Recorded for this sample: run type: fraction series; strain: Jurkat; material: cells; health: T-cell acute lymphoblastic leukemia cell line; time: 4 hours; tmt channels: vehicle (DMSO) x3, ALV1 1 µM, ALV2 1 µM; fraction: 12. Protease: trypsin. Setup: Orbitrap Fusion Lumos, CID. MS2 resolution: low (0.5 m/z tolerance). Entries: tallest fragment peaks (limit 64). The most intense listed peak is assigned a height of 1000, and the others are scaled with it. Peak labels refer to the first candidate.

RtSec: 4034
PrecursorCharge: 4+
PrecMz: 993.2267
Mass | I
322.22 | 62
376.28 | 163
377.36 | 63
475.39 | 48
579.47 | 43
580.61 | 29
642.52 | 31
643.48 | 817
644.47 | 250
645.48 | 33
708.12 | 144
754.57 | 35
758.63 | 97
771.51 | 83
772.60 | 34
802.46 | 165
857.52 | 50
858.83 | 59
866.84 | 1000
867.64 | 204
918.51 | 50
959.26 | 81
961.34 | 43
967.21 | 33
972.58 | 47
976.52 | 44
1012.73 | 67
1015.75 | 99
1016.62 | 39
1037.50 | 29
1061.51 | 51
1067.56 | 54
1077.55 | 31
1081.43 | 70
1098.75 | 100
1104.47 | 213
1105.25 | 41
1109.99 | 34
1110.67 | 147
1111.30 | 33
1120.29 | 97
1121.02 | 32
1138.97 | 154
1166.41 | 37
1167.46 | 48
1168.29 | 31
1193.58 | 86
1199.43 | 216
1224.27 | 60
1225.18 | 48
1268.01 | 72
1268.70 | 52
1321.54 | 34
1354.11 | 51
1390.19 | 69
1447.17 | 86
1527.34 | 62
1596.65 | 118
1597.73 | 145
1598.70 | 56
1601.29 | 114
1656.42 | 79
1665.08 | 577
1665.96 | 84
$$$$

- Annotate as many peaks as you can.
  322.22 -> y4++; 376.28 -> y1+; 475.39 -> y2+; 579.47 -> b6++; 643.48 -> y4+; 644.47 -> y4+ M+1; 708.12 -> b8++; 754.57 -> y5-NH3+; 758.63 -> b9++; 771.51 -> y5+; 772.60 -> y5+ M+1; 866.84 -> b11++; 918.51 -> y6+; 1015.75 -> b14++; 1061.51 -> y7-NH3+; 1120.29 -> y19++; 1138.97 -> b16++; 1193.58 -> y8+; 1224.27 -> b18++; 1268.70 -> b7-H2O+

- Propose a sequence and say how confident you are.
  {"(+229.16)-K(+229.16)QEAQNEQTSEPSNMDGNSGDADC(+57.02)FQPAVK(+229.16)": "confident"}

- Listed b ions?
  b6, b8, b9, b11, b14, b16 and b18.